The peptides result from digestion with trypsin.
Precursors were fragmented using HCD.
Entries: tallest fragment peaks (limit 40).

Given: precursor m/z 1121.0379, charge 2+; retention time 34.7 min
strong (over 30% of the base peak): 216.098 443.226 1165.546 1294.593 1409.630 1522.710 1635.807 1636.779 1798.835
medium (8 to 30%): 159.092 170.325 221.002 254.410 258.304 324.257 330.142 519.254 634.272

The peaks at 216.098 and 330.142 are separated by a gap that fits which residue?
Observed difference: 114.044. Matching residue: asparagine (N). Residue mass: 114.043.

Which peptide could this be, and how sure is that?
NTNIYLIDEPSAYLDSEQR [0.99]

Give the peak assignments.
216.10 b2
330.14 b3
443.23 b4
519.25 y4
634.27 y5
1165.55 y10
1294.59 y11
1409.63 y12
1522.71 y13
1635.81 y14
1798.84 y15

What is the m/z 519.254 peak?
Identity of m/z 519.254: y4 - the last 4 residues (SEQR), charge 1+.